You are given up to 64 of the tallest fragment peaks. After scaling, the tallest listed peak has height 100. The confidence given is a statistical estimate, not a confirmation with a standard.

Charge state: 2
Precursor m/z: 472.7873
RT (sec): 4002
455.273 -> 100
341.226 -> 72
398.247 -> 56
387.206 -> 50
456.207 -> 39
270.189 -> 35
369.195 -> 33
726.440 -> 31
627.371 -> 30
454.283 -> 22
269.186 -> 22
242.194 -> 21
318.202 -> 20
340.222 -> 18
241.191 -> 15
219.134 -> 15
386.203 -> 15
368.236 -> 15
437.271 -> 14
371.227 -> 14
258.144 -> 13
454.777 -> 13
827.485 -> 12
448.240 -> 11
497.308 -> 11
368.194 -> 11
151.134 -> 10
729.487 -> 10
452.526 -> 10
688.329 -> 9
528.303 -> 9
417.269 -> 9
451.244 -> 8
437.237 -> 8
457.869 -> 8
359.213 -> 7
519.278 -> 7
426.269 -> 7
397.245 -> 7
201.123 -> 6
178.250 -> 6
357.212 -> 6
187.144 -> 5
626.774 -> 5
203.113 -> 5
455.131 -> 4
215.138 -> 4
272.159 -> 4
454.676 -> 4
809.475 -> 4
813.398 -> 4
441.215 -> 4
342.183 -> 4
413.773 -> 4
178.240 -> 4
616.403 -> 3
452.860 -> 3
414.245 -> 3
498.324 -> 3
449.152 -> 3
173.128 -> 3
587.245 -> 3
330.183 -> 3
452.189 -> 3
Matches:
  LLATEVVTV [90%]
Modified residues: none
Elemental formula: C43H77N9O14
Theoretical neutral mass: 943.5590 Da
Precursor error: +1.1 ppm
Backbone bonds with an ion: 4 of 8
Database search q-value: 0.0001
Neutral mass: 943.560 Da
Fragment ions: 201.123 y2-H2O+, 219.134 y2+, 318.202 y3+, 417.269 y4+, 528.303 b5+, 627.371 b6+, 726.440 b7+, 809.475 b8-H2O+, 827.485 b8+
Apparently also in the isolation window: GLLAAATQSL/2 at m/z 472.77, with 426.269 b5+, 448.240 y4+, 497.308 b6+, 519.278 y5+

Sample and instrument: Biological source: Homo sapiens. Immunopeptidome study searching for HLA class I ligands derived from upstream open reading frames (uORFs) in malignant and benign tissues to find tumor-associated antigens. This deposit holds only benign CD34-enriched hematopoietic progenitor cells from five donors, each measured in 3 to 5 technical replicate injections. The sample: material: CD34-enriched hematopoietic progenitor cells from mobilized blood; clinical group: benign (no hematological malignancy); extract: HLA class I peptides (W6/32 immunoaffinity); method: nano-LC-MS/MS, Orbitrap Fusion Lumos, CID, positive. A protease was not used on the sample before the peptides were measured. MS2 fragmentation method: CID.